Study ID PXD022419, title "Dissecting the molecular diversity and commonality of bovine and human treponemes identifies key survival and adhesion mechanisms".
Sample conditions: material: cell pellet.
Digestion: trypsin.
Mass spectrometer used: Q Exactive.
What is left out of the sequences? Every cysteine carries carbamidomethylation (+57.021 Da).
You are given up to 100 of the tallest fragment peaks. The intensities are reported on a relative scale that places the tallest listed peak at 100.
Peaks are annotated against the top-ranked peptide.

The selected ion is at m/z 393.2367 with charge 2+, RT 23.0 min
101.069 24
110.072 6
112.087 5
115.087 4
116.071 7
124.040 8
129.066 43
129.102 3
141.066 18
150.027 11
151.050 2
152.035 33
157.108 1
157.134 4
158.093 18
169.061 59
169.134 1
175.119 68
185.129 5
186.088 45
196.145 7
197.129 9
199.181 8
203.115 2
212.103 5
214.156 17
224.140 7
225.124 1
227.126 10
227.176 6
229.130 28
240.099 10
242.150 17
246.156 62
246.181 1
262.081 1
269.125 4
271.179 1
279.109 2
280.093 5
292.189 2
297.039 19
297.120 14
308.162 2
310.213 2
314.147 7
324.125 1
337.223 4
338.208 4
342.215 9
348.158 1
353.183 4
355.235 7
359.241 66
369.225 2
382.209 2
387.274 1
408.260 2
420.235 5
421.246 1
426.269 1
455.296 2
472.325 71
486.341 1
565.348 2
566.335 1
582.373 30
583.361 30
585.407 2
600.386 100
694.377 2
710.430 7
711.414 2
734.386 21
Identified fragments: 112.087 immonium R-NH3, 157.108 y1-H2O, 157.134 int IA-CO, 158.093 a2, 169.061 b2-NH3, 175.119 y1, 185.129 int IA, 186.088 b2, 199.181 int LI-CO, 214.156 int QL-CO, 227.176 int LI, 229.130 y2-NH3, 242.150 int QL, 246.156 y2, 297.120 b3-NH3, 314.147 b3, 342.215 y3-NH3, 355.235 int QLI, 359.241 y3, 426.269 int QLIA, 455.296 y4-NH3, 472.325 y4, 583.361 y5-NH3, 600.386 y5, 711.414 y6-NH3
Peptide call: GQQLIAR
Confidence: high
Close rivals: none
PTMs: none
Elemental formula: C33H60N12O10
Mass error: +4.2 ppm
Share of listed intensity explained: 65%
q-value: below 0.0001
Stretches of unproven order: G1-Q2
Apparently also in the isolation window: KAAGHEVVVLR, 3+, precursor 393.57. Ions: 271.179 b3, 387.274 y3, 486.341 y4, 585.407 y5